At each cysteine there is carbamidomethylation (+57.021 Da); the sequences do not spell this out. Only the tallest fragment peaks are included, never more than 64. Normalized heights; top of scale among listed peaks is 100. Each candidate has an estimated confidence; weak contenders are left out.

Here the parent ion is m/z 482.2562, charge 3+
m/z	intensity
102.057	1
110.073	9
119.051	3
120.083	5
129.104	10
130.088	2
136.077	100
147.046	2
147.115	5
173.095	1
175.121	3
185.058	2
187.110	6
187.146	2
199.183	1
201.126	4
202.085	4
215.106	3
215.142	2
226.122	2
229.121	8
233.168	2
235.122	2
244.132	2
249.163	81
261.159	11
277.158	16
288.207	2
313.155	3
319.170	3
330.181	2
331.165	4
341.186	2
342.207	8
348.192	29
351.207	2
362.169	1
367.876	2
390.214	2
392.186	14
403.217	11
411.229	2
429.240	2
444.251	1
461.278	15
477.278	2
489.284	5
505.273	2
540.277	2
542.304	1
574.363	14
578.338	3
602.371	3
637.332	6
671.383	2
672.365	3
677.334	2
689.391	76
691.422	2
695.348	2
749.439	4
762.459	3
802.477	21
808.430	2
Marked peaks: 175.121 y1, 403.217 y3, 540.277 y4, 637.332 y5, 319.170 y5 2+, 367.876 y9 3+, 695.348 b6, 808.430 b7, 542.304 y9-H2O 2+, 677.334 b6-H2O, 110.073 imm. H
Peptide call: DDLHTLLPHPMR - strong
Mods: none; Molecular formula: C63H101N19O18S; Matched intensity: 8%; Cleavages seen: 6 of 11; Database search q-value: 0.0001; Protein: Metallophosphoesterase (RAK27_00075, A0AAW9JTN0); Protein's organism: Carnobacterium maltaromaticum; Measured neutral mass: 1443.747 Da
Looks chimeric with: DVFLVTNR [z=2] - 215.106 b2, 390.214 y3, 489.284 y4, 602.371 y5, 749.439 y6

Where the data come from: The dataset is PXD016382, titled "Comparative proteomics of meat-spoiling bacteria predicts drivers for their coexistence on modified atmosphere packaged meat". Sample details: material: bacterial cells; medium: meat simulation medium; time: exponential growth phase. Protease used: trypsin. Data were collected with HCD fragmentation on Q Exactive HF-X.